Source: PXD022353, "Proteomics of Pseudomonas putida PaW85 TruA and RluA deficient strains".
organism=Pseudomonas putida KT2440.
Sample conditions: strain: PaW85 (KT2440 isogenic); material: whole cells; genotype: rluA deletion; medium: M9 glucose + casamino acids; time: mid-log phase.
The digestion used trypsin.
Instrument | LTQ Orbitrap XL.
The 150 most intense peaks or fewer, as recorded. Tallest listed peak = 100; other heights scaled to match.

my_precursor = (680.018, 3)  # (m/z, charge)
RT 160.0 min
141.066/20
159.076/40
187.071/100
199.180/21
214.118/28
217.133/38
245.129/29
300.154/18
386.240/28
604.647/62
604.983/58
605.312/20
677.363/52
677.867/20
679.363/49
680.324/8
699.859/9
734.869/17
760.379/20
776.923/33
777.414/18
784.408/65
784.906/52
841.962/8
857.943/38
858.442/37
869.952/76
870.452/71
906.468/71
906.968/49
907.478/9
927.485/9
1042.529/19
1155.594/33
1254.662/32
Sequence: GELGEAQVVLDAVKTDEHK
Confidence: 90%
Elemental formula: C87H144N24O32
Theoretical neutral mass: 2037.0378 Da
Bonds covered: 8 of 18
Protein match: Thioredoxin (trx, Q88QI2)
Residues: 168-186
Protein's organism: Pseudomonas putida
Stretches of unproven order: G1-E2, G4-E5, A6-Q7, A12-K19
Fragment assignments: [(187.071, "b(2)"), (869.952, "y(16)(2+)"), (870.452, "y(16)(2+) 13C"), (677.363, "y(12)(2+)"), (159.076, "a(2)"), (776.923, "y(14)(2+)"), (1155.594, "y(10)"), (1254.662, "y(11)"), (677.867, "y(12)(2+) 13C"), (1042.529, "y(9)"), (300.154, "b(3)"), (927.485, "y(8)")]